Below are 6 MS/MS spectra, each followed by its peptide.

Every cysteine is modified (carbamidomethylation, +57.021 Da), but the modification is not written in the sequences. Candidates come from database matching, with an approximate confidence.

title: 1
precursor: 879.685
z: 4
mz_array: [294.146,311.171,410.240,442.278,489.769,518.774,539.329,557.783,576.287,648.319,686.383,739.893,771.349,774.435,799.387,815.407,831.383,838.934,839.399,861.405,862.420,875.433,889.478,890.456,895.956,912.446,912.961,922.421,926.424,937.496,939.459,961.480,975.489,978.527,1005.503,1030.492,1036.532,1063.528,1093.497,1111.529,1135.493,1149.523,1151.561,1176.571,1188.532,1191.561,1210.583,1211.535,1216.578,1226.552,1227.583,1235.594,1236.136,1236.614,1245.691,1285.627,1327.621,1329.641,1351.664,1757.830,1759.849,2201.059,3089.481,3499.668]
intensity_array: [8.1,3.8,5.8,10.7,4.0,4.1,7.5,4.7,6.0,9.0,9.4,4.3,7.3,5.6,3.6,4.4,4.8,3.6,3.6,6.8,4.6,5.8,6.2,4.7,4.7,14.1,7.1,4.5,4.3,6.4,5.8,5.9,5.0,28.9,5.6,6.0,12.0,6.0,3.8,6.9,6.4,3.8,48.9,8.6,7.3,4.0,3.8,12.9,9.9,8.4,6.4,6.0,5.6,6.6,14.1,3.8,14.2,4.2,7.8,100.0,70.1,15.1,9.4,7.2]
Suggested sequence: QTVVNSCGTVGLVHAVANNQDSIDFDNNSALKK, 0.90
Bonds covered: 8 of 32 | Measured neutral mass: 3514.711 Da | Order taken from the database: Q1-L12, H14-N19, Q20-D21, S22-I23, N27-K33
Peak labels:
m/z 311.171: b3-H2O
m/z 410.240: b4-H2O
m/z 518.774: y9²⁺
m/z 576.287: y10²⁺
m/z 771.349: b7-H2O
m/z 774.435: y7
m/z 838.934: b17-NH3²⁺
m/z 875.433: prec-NH3⁴⁺
m/z 889.478: y8
m/z 895.956: b18-NH3²⁺
m/z 961.480: b19²⁺
m/z 1036.532: y9
m/z 1151.561: y10
m/z 1216.578: b12
m/z 1351.664: y12
m/z 2201.059: y20

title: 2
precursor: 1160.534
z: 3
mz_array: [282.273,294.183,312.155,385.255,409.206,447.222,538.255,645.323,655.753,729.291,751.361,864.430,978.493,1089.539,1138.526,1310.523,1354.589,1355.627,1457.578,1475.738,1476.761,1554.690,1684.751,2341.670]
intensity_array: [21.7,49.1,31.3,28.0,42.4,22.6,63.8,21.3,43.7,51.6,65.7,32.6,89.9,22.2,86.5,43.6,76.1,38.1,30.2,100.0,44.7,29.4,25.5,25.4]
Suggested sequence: NTGQQSCYGDQAFILLESLSECGGLNVEDFK, 0.90
Bonds covered: 11 of 30 | Measured neutral mass: 3478.580 Da | Order taken from the database: N1-A12, I14-E17, S18-L19, S20-E21, N26-V27, F30-K31
Peak labels:
m/z 294.183: y2
m/z 409.206: y3
m/z 538.255: y4
m/z 751.361: y6
m/z 864.430: y7
m/z 978.493: y9
m/z 1138.526: y10
m/z 1310.523: b12
m/z 1354.589: y12
m/z 1457.578: b13
m/z 1554.690: y14

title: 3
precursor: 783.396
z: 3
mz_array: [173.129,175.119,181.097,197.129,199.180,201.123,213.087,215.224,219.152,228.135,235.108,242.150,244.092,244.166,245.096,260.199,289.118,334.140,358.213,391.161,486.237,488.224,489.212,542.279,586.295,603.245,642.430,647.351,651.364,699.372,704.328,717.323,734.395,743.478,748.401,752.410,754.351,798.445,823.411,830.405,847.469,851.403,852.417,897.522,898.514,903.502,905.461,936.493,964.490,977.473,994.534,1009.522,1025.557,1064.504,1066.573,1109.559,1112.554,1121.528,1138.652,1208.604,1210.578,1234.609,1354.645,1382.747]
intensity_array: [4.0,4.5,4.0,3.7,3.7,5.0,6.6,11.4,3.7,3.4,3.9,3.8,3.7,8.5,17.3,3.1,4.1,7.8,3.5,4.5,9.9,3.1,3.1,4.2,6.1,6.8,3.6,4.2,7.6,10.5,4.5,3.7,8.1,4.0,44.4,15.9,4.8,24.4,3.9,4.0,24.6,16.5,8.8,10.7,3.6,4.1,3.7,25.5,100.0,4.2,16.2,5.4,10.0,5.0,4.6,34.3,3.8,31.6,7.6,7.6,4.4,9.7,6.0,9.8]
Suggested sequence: LPHGVFTPDFQDFVTNCLIK, 0.90
Bonds covered: 9 of 19 | Measured neutral mass: 2347.166 Da | Order taken from the database: L1-F6, P8-D9, F10-Q11, N16-L18, I19-K20
Peak labels:
m/z 173.129: int VT-CO
m/z 201.123: int VT
m/z 213.087: int PD
m/z 244.092: int QD
m/z 260.199: y2
m/z 391.161: int DFQ
m/z 489.212: int TNCL
m/z 647.351: y5
m/z 651.364: b6
m/z 734.395: b7-H2O
m/z 748.401: y6
m/z 752.410: b7
m/z 847.469: y7
m/z 851.403: b15²⁺
m/z 936.493: a9
m/z 964.490: b9
m/z 994.534: y8
m/z 1109.559: y9
m/z 1354.645: b12

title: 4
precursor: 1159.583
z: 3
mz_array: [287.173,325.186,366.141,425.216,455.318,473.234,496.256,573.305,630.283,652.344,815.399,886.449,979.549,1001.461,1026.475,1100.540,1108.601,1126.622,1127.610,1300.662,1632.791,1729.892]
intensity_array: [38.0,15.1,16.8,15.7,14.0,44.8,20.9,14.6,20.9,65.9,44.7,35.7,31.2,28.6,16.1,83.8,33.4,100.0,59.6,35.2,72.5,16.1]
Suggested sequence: LPATTSPPTLFPTNSFTAGFQSIVDAYGVASYR, 0.90
Bonds covered: 11 of 32 | Measured neutral mass: 3475.727 Da | Order taken from the database: L1-L10, P12-A18, G19-Q21, S22-I23, G28-V29, S31-R33
Peak labels:
m/z 425.216: y3
m/z 496.256: y4
m/z 652.344: y6
m/z 815.399: y7
m/z 886.449: y8
m/z 979.549: b10
m/z 1001.461: y9
m/z 1100.540: y10
m/z 1108.601: b11-H2O
m/z 1126.622: b11
m/z 1300.662: y12
m/z 1632.791: y15

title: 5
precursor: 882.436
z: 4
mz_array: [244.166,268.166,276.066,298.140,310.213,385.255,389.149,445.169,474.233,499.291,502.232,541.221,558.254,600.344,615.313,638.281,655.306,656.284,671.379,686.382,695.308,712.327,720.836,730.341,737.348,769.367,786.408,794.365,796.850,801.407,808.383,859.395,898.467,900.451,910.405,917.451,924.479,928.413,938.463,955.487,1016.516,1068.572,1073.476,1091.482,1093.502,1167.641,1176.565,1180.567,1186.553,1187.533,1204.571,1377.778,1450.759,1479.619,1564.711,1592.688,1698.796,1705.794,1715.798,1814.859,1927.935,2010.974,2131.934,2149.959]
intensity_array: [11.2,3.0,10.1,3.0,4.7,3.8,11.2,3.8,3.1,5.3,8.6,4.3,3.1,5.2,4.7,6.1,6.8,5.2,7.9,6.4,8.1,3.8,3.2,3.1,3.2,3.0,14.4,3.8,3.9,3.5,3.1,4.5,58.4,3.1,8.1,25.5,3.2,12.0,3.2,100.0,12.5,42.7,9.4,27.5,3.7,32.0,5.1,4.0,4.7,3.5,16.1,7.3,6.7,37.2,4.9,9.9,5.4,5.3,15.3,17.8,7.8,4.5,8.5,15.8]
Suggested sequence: EEAVHTFNYLCDLIESNNPIVLGPDNTNLPK, 0.90
Bonds covered: 14 of 30 | Measured neutral mass: 3525.715 Da | Order taken from the database: E1-N8, C11-D12, E15-N18, P19-I20, N26-L29, P30-K31
Peak labels:
m/z 244.166: y2
m/z 268.166: int LGP
m/z 276.066: int CD
m/z 310.213: int PIV
m/z 389.149: int LCD
m/z 445.169: int ESNN
m/z 502.232: int LCDL
m/z 655.306: int PDNTNL
m/z 686.382: y6
m/z 796.850: b13²⁺
m/z 801.407: y7
m/z 898.467: y8
m/z 910.405: b8-H2O
m/z 928.413: b8
m/z 938.463: y9-NH3
m/z 955.487: y9
m/z 1068.572: y10
m/z 1073.476: b9-H2O
m/z 1091.482: b9
m/z 1167.641: y11
m/z 1176.565: a10
m/z 1186.553: b10-H2O
m/z 1187.533: b10-NH3
m/z 1204.571: b10
m/z 1377.778: y13
m/z 1479.619: b12
m/z 1705.794: b14
m/z 2131.934: b18-H2O
m/z 2149.959: b18

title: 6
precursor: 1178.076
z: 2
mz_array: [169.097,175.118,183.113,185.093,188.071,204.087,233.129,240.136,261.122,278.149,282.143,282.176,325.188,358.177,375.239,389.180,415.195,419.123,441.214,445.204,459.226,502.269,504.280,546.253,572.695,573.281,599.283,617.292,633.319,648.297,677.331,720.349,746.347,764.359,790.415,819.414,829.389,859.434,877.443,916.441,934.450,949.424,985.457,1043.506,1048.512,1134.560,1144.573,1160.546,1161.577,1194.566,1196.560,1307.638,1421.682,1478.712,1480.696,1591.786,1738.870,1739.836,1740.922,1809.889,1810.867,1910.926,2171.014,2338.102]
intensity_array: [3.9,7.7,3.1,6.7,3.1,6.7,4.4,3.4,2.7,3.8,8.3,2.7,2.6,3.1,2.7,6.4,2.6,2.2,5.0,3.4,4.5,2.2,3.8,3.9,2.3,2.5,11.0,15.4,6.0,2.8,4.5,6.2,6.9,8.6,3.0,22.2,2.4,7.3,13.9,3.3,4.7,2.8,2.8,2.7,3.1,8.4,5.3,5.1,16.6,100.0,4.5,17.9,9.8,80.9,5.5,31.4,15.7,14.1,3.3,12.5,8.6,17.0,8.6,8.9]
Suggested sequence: SPPYTAFLGNLPYDVSEESIR, 0.99
Bonds covered: 18 of 20 | Measured neutral mass: 2354.137 Da | Order taken from the database: P12-Y13, S19-I20
Peak labels:
m/z 175.118: y1
m/z 185.093: b2
m/z 233.129: int PY-CO
m/z 261.122: int PY
m/z 282.143: b3
m/z 325.188: int NLP
m/z 358.177: int PPY
m/z 375.239: y3
m/z 445.204: b4
m/z 459.226: int PPYT
m/z 504.280: y4
m/z 546.253: b5
m/z 599.283: b6-H2O
m/z 617.292: b6
m/z 633.319: y5
m/z 677.331: int PPYTAF
m/z 720.349: y6
m/z 746.347: b7-H2O
m/z 764.359: b7
m/z 819.414: y7
m/z 859.434: b8-H2O
m/z 877.443: b8
m/z 916.441: b9-H2O
m/z 934.450: b9
m/z 1048.512: b10
m/z 1134.560: y20²⁺
m/z 1144.573: b11-NH3
m/z 1161.577: b11
m/z 1194.566: y10
m/z 1307.638: y11
m/z 1421.682: b13
m/z 1478.712: y13
m/z 1591.786: y14
m/z 1738.870: y15
m/z 1809.889: y16
m/z 1910.926: y17

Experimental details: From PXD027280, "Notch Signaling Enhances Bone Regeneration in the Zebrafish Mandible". The sample comes from Danio rerio. The study asks how Notch signaling affects bone regeneration after mandibular injury in zebrafish, using pharmacological Notch inhibition and conditional transgenic Notch stimulation. Proteomics of the regenerating mandible tissue was used to examine how Notch shapes the metabolic landscape of the callus. Enzymatic digestion was performed using trypsin. Spectrometer: Q Exactive HF. Peaks come from MaxQuant's processed lists, in which most multiply charged fragments are given as 1+.